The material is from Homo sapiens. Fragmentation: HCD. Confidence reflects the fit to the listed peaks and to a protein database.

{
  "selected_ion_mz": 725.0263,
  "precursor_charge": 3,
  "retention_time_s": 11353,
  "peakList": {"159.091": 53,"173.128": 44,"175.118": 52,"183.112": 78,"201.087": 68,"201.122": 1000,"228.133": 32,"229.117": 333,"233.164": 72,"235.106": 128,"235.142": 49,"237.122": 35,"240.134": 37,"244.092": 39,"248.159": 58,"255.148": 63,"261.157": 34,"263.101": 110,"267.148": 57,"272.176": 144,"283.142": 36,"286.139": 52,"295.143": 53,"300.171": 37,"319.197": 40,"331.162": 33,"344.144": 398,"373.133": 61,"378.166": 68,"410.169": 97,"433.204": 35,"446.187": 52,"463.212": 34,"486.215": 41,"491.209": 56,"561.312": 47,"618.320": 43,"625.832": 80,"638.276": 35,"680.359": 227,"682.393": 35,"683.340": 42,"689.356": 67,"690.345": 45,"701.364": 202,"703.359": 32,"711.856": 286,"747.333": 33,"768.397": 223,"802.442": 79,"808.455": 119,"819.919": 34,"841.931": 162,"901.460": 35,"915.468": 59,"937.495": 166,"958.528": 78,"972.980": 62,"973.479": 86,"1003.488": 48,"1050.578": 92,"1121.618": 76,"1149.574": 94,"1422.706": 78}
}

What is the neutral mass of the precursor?
In daltons, 2172.057, from (m/z − 1.00728) × 3.

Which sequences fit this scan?
DLDFFIGDEAIEKPTYATK
Match confidence: 0.99

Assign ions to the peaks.
248.159 y2, 319.197 y3, 680.359 y6, 808.455 y7, 937.495 y8, 1050.578 y9, 1121.618 y10, 561.312 y10^2, 625.832 y11^2, 683.340 y12^2, 1422.706 y13, 711.856 y13^2, 768.397 y14^2, 841.931 y15^2, 915.468 y16^2, 972.980 y17^2, 229.117 b2, 344.144 b3, 491.209 b4, 638.276 b5, 201.122 a2, 201.087 internal EA, 233.164 internal FI-CO, 235.106 internal YA, 261.157 internal FI, 263.101 internal DF, 267.148 internal FF-CO, 286.139 internal IGD, 295.143 internal FF, 373.133 internal GDEA, 410.169 internal DFF, 433.204 internal FIGD, 973.479 y17^2 13C

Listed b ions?
b2, b3, b4 and b5.

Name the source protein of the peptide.
Actin-related protein 3 (ACTR3, P61158), residues 57 to 75.

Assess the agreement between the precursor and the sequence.
Compared with the calculated m/z (725.0282), the error amounts to -2.6 ppm.